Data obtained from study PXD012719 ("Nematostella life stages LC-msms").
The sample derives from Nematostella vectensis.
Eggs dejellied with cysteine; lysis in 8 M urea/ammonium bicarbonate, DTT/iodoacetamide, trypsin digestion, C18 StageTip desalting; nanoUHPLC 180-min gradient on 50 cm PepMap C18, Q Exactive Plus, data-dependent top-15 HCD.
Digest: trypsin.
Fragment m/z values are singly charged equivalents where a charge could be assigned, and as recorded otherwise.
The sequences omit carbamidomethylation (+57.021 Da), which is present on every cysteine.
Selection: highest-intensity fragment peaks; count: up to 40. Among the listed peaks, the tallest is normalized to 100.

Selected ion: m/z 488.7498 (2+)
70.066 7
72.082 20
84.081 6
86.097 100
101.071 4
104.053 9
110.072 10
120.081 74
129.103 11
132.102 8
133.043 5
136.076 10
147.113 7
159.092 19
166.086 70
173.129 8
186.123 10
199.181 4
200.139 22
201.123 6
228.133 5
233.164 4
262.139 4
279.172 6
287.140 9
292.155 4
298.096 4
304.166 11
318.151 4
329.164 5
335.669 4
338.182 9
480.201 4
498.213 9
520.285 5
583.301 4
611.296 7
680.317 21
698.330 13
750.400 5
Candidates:
- SLHCISLF - secure, 99%
Mods: only the fixed ones
Matched intensity: 64%
Bonds covered: 6 of 7
Termini: one end was not made by the enzyme
Order taken from the database: S1-L2
Fragment annotation:
86.097: immonium L/I
120.081: immonium F
166.086: y(1)
680.317: b(6)-H2O
698.330: b(6)
110.072: immonium H
338.182: b(3)
498.213: b(4)
173.129: a(2)
611.296: b(5)
279.172: y(2)
201.123: b(2)
133.043: immonium C(cam)
480.201: b(4)-H2O
298.096: internal HC
583.301: a(5)